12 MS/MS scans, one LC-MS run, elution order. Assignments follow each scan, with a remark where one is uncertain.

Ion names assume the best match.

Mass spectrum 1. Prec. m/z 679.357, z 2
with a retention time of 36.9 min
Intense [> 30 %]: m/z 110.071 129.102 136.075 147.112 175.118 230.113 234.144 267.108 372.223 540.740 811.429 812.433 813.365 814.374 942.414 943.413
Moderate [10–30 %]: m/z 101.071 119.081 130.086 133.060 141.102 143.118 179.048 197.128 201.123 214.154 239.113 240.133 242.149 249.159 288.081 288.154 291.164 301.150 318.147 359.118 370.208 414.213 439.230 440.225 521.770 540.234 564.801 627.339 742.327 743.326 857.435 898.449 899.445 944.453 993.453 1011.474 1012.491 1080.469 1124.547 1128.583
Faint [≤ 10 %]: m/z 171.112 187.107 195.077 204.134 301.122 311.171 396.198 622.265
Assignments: 147.112 (y1) | 234.144 (y2) | 857.435 (y8) | 1128.583 (y11) | 564.801 (y11++) | 230.113 (b2) | 301.150 (b3) | 1011.474 (b10) | 129.102 (y1-H2O) | 130.086 (y1-NH3) | 288.154 (y6-NH3++) | 101.071 (Q immonium) | 110.071 (H immonium)
First choice: TQALSH[+57.0215]ASSAISK
Probability correct: 0.70
Neutral mass: 1356.699 Da

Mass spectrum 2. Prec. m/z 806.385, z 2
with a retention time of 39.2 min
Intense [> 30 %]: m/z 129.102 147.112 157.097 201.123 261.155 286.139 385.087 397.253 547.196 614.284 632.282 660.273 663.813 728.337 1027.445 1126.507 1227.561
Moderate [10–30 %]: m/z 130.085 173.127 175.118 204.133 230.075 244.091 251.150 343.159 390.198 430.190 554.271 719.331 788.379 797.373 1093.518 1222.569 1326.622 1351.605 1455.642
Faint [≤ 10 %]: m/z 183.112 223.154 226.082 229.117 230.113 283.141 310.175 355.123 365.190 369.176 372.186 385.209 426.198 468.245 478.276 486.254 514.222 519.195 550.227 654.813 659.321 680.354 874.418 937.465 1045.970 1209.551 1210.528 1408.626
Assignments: 147.112 (y1) | 204.133 (y2) | 261.155 (y3) | 390.198 (y4) | 1027.445 (y9) | 514.222 (y9++) | 1126.507 (y10) | 1227.561 (y11) | 614.284 (y11++) | 1326.622 (y12) | 663.813 (y12++) | 728.337 (y13++) | 157.097 (b2) | 286.139 (b3) | 385.209 (b4) | 486.254 (b5) | 1093.518 (b10) | 1222.569 (b11) | 1351.605 (b12) | 1408.626 (b13) | 130.085 (y1-NH3) | 372.186 (y4-H2O) | 1209.551 (y11-H2O) | 1210.528 (y11-NH3) | 654.813 (y12-H2O++) | 719.331 (y13-H2O++) | 468.245 (b5-H2O) | 129.102 (a2) | 797.373 (prec-H2O++) | 173.127 (int. VT-CO) | 183.112 (int. VT-H2O) | 201.123 (int. VT) | 226.082 (int. EGG-H2O) | 229.117 (int. VE) | 244.091 (int. EGG)
First choice: GVEVTVGH[+57.0215]EQEEGGK
Probability correct: 0.60
Next best: GVEVTVGHE[+57.0215]QEEGGK, 0.10
Neutral mass: 1610.755 Da

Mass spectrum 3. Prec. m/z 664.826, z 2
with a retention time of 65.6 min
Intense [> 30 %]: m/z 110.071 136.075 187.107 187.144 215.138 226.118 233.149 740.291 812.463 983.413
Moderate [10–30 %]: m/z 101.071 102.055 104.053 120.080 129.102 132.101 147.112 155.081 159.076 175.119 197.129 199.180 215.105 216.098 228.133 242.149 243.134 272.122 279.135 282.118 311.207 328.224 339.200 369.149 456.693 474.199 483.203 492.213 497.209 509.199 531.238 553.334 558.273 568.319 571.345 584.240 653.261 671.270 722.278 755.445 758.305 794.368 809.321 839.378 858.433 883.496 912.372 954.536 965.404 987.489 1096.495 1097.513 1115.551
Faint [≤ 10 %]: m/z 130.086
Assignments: 132.101 (y1) | 233.149 (y2) | 571.345 (y6) | 282.118 (b3) | 369.149 (b4) | 497.209 (b5) | 584.240 (b6) | 671.270 (b7) | 758.305 (b8) | 912.372 (b10) | 456.693 (b10++) | 983.413 (b11) | 492.213 (b11++) | 1096.495 (b12) | 215.138 (y2-H2O) | 328.224 (y3-H2O) | 553.334 (y6-H2O) | 653.261 (b7-H2O) | 740.291 (b8-H2O) | 965.404 (b11-H2O) | 483.203 (b11-H2O++) | 155.081 (int. PG) | 216.098 (int. SQ) | 226.118 (int. PGA) | 242.149 (int. GAL) | 272.122 (int. SSP) | 339.200 (int. PGAL) | 101.071 (Q immonium) | 110.071 (H immonium)
First choice: GSHSQSSSPGALTL
Probability correct: 0.99
Neutral mass: 1327.637 Da

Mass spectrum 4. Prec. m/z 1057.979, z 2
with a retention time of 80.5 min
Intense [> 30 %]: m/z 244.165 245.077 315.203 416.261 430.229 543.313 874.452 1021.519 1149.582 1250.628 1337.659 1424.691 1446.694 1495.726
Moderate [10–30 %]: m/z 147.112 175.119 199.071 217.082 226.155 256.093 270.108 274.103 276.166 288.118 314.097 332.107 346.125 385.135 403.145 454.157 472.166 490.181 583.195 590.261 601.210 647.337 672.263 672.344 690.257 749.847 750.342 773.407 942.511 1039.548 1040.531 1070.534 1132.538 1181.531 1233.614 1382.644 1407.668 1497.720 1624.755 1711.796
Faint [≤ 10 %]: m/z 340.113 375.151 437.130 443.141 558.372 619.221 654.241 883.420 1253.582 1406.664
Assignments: 147.112 (y1) | 244.165 (y2) | 315.203 (y3) | 430.229 (y4) | 543.313 (y5) | 773.407 (y7) | 874.452 (y8) | 1021.519 (y9) | 1149.582 (y10) | 1250.628 (y11) | 1337.659 (y12) | 1424.691 (y13) | 1495.726 (y14) | 1624.755 (y15) | 1711.796 (y16) | 274.103 (b3) | 403.145 (b4) | 490.181 (b5) | 619.221 (b6) | 690.257 (b7) | 226.155 (y2-H2O) | 1407.668 (y13-NH3) | 256.093 (b3-H2O) | 385.135 (b4-H2O) | 472.166 (b5-H2O) | 601.210 (b6-H2O) | 375.151 (a4) | 199.071 (int. TN[+0.9840]-H2O) | 217.082 (int. TN[+0.9840]) | 245.077 (int. N[+0.9840]E) | 270.108 (int. SEA-H2O) | 288.118 (int. SEA) | 314.097 (int. N[+0.9840]ES-H2O) | 332.107 (int. N[+0.9840]ES) | 346.125 (int. TN[+0.9840]E)
First choice: GTN[+0.9840]ESEASSTQFTTEIDAPK at M+1
Probability correct: 0.90
Neutral mass: 2113.943 Da (M+1 peak)

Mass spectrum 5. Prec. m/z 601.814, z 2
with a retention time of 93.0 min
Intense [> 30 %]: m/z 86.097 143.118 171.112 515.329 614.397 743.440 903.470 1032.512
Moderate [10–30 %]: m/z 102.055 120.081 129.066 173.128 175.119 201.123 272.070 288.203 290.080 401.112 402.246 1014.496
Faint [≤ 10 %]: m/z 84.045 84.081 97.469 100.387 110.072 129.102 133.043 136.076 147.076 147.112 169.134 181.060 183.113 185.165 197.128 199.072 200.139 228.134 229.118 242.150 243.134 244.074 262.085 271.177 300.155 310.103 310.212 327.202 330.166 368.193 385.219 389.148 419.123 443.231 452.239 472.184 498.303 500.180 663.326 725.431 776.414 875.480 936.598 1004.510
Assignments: 175.119 (y1) | 288.203 (y2) | 402.246 (y3) | 515.329 (y4) | 614.397 (y5) | 743.440 (y6) | 903.470 (y7) | 452.239 (y7++) | 1032.512 (y8) | 171.112 (b2) | 300.155 (b3) | 271.177 (y2-NH3) | 385.219 (y3-NH3) | 498.303 (y4-NH3) | 725.431 (y6-H2O) | 443.231 (y7-H2O++) | 1014.496 (y8-H2O) | 143.118 (a2) | 200.139 (int. IN-CO) | 201.123 (int. EV-CO) | 228.134 (int. IN) | 229.118 (int. EV) | 243.134 (int. IE) | 262.085 (int. EC[+57.0215]-CO) | 272.070 (int. EC[+57.0215]-H2O) | 290.080 (int. EC[+57.0215]) | 327.202 (int. VIN) | 389.148 (int. C[+57.0215]EV) | 401.112 (int. EC[+57.0215]E-H2O) | 419.123 (int. EC[+57.0215]E) | 84.045 (E-H2O immonium) | 86.097 (L/I immonium) | 102.055 (E immonium) | 133.043 (C(cam) immonium)
First choice: GIEC[+57.0215]EVINLR
Probability correct: 0.99
Neutral mass: 1201.613 Da

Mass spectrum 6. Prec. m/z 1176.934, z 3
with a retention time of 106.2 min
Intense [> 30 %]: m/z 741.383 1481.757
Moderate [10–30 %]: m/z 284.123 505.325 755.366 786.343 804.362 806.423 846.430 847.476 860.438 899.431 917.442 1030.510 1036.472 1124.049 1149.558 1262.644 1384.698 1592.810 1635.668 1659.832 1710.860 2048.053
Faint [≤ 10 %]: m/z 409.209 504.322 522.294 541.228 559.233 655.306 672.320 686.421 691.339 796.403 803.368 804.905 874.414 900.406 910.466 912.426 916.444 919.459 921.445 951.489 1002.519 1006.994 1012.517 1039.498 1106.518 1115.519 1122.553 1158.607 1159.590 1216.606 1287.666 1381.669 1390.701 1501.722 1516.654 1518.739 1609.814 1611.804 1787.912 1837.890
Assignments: 917.442 (y7) | 1030.510 (y8) | 1216.606 (y10) | 1287.666 (y11) | 1384.698 (y12) | 1481.757 (y13) | 741.383 (y13++) | 1609.814 (y14) | 1710.860 (y15) | 1659.832 (y31++) | 1122.553 (b11) | 796.403 (b16++) | 860.438 (b17++) | 2048.053 (b20) | 899.431 (y7-H2O) | 900.406 (y7-NH3) | 1012.517 (y8-H2O) | 1592.810 (y14-NH3) | 951.489 (b19-H2O++) | 284.123 (int. PAD)
First choice: PLPADASEQGRPSTAIQVTQPPASVLEQEQVER
Probability correct: 0.90
Neutral mass: 3527.780 Da

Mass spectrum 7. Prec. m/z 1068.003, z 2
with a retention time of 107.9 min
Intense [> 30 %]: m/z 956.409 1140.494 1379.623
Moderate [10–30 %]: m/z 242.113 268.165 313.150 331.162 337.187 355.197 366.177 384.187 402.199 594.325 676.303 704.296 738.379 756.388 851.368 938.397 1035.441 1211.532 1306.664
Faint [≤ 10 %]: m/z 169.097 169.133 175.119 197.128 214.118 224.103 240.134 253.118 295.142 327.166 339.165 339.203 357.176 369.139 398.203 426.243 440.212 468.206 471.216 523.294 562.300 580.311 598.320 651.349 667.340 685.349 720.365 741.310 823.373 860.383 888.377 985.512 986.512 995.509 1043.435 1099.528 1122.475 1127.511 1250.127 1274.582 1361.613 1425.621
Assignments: 253.118 (y2) | 956.409 (y11) | 1043.435 (y12) | 1140.494 (y13) | 1211.532 (y14) | 1379.623 (y16) | 331.162 (b4) | 402.199 (b5) | 598.320 (b7) | 756.388 (b9) | 995.509 (b12) | 938.397 (y11-H2O) | 1122.475 (y13-H2O) | 1361.613 (y16-H2O) | 242.113 (b3-H2O) | 313.150 (b4-H2O) | 384.187 (b5-H2O) | 580.311 (b7-H2O) | 651.349 (b8-H2O) | 738.379 (b9-H2O) | 169.097 (int. AP) | 169.133 (int. PV-CO) | 197.128 (int. PV) | 240.134 (int. AAP) | 268.165 (int. APV) | 295.142 (int. FF) | 327.166 (int. ASPA) | 337.187 (int. PAAP) | 339.165 (int. PSPG) | 339.203 (int. AAPV) | 355.197 (int. PVAS)
First choice: ASTAAPVASPAAPSPGSSGGGGFFS
Probability correct: 0.90
Neutral mass: 2133.991 Da

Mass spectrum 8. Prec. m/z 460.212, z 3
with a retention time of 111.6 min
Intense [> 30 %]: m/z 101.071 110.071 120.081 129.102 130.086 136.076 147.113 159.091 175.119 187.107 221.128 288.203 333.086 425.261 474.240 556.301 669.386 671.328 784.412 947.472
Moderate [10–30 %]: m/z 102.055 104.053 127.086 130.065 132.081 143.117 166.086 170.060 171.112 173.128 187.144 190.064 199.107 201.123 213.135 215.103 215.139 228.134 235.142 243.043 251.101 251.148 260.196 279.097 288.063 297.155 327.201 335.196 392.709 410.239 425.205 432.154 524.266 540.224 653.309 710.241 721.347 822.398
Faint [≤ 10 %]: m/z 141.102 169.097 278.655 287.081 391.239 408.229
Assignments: 175.119 (y1) | 288.203 (y2) | 425.261 (y3) | 213.135 (y3++) | 556.301 (y4) | 278.655 (y4++) | 669.386 (y5) | 335.196 (y5++) | 784.412 (y6) | 392.709 (y6++) | 947.472 (y7) | 474.240 (y7++) | 333.086 (b2) | 432.154 (b3) | 710.241 (b5) | 190.064 (a1) | 187.107 (int. DV-CO) | 215.103 (int. DV) | 251.101 (int. YD-CO) | 251.148 (int. HL) | 279.097 (int. YD) | 104.053 (M immonium) | 110.071 (H immonium) | 136.076 (Y immonium)
First choice: [+57.0215]-C[+57.0215]DVYDIMHLR
Probability correct: 0.70
Neutral mass: 1377.614 Da

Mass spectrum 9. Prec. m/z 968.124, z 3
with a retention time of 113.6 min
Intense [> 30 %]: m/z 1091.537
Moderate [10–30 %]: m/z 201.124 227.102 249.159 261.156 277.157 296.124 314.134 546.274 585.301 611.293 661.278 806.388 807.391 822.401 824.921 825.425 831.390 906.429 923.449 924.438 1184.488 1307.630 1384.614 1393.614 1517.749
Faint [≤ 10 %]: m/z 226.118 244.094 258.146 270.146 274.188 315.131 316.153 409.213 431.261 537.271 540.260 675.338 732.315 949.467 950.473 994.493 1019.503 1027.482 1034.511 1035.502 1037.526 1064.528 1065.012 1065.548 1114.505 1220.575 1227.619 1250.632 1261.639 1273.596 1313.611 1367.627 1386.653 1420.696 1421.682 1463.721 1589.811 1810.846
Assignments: 1421.682 (b13) | 906.429 (b16++) | 258.146 (y2-H2O) | 316.153 (y5-NH3++) | 1517.749 (b14-NH3)
First choice: SYTVGVTMMHRTGLYNYYDDEKEK at M+2
Probability correct: 0.60
Next best: ESFGVDPVTSQNVQYFLDRFYM[+15.9949]SR at M+1, 0.10
Neutral mass: 2901.350 Da (M+2 peak)

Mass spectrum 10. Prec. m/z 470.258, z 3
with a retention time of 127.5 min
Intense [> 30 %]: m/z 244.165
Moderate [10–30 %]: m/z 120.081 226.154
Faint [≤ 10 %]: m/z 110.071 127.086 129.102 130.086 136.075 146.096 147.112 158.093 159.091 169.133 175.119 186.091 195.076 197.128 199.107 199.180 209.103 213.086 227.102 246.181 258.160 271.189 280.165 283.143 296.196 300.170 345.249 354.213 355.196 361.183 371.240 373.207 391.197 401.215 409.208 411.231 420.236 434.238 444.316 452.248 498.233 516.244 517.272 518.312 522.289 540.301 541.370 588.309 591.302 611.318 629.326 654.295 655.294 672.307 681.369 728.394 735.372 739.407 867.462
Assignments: 175.119 (y1) | 371.240 (y3) | 518.312 (y4) | 681.369 (y5) | 516.244 (b4) | 629.326 (b5) | 728.394 (b6) | 158.093 (y1-NH3) | 354.213 (y3-NH3) | 498.233 (b4-H2O) | 611.318 (b5-H2O) | 127.086 (a1) | 120.081 (F immonium) | 136.075 (Y immonium)
First choice: [+57.0215]-PPYTIVYFPVR
Probability correct: 0.70
Neutral mass: 1407.752 Da

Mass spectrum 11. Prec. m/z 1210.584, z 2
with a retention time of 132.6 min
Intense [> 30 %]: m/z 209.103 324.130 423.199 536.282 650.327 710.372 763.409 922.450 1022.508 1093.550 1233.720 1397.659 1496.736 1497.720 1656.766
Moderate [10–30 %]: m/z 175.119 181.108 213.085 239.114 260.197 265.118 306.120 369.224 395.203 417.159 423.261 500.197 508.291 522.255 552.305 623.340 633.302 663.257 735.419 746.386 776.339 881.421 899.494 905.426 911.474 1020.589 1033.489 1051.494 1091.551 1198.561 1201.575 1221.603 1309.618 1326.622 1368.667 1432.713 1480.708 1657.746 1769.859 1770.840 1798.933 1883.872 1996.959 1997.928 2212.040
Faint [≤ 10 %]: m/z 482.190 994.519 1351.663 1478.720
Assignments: 260.197 (y2) | 423.261 (y3) | 552.305 (y4) | 623.340 (y5) | 710.372 (y6) | 922.450 (y8) | 1051.494 (y9) | 1198.561 (y10) | 1326.622 (y11) | 1397.659 (y12) | 1496.736 (y13) | 1656.766 (y14) | 1883.872 (y16) | 1996.959 (y17) | 209.103 (b2) | 324.130 (b3) | 423.199 (b4) | 536.282 (b5) | 650.327 (b6) | 763.409 (b7) | 1022.508 (b9) | 1093.550 (b10) | 1221.603 (b11) | 1368.667 (b12) | 1497.720 (b13) | 1033.489 (y9-H2O) | 1478.720 (y13-H2O) | 306.120 (b3-H2O) | 633.302 (b6-NH3) | 746.386 (b7-NH3) | 905.426 (b8-H2O) | 181.108 (a2) | 395.203 (a4) | 508.291 (a5) | 735.419 (a7) | 994.519 (a9) | 1201.575 (prec-NH3++) | 213.085 (int. PD) | 500.197 (int. PDSAE)
First choice: HADVLNLC[+57.0215]VAQFEPDSAEYIK at M+1
Probability correct: 0.99
Neutral mass: 2419.153 Da (M+1 peak)

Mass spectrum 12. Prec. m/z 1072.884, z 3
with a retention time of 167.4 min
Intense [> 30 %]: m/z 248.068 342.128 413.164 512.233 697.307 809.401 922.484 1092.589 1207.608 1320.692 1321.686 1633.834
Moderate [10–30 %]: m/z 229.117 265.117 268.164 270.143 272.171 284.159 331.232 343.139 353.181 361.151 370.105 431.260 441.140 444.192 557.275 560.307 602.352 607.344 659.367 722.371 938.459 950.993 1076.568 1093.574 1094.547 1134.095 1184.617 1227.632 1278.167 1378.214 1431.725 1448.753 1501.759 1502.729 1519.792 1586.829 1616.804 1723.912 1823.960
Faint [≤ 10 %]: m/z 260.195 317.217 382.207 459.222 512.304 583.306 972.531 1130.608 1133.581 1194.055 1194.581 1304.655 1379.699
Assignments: none made
First choice: no confident match
Neutral mass: 3215.630 Da

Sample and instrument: Species: Mus musculus. The sample: genotype: wild type. Peptides were generated by digestion with trypsin. Tandem mass spectra were obtained on Q Exactive Plus by means of HCD fragmentation.